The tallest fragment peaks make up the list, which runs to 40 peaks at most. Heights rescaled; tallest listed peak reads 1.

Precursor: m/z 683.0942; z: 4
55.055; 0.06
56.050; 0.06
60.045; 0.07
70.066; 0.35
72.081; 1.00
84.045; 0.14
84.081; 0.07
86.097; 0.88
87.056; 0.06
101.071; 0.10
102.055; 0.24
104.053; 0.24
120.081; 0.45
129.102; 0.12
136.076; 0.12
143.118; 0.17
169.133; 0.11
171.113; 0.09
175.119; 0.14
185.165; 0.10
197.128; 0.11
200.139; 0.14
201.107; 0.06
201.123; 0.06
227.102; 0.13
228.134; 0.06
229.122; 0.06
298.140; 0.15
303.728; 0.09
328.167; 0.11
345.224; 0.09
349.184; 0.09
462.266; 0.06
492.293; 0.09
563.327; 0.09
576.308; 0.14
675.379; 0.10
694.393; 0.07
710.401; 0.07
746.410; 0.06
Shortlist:
1. KFENFHQVDIEPEAVEAAVNLSSR, probability 90%
Modifications: none
Matched intensity: 74%
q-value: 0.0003
Protein match: ATP-binding subunit ClpA (ClpA) (FTRO_0050940, A0A3F3H046)
Position in protein: 361-384
Precursor neutral mass: 2728.348 Da
Peaks accounted for: immonium S at 60.045 | immonium P at 70.066 | immonium V at 72.081 | immonium E-H2O at 84.045 | immonium K-NH3 at 84.081 | immonium L/I at 86.097 | immonium N at 87.056 | immonium Q at 101.071 | immonium E at 102.055 | immonium F at 120.081 | int AV-CO at 143.118 | int AV at 171.113 | y(1) at 175.119 | int QV-CO at 200.139 | int LS at 201.123 | int EP at 227.102 | int QV at 228.134 | int PEA at 298.140 | y(3) at 349.184 | y(4) at 462.266 | y(5) at 576.308 | y(6) at 675.379 | y(7) at 746.410

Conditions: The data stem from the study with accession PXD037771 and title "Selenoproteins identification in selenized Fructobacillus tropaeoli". Species sampled: Fructobacillus tropaeoli. Experimental condition: strain: CRL 2034; material: cell-free extract; medium: MRSf; time: 24 h growth; extract: size-exclusion chromatography selenium peak fraction, trypsin digest. The peptides come from proteins digested with trypsin. Precursors were fragmented using HCD; instrument: Q Exactive HF.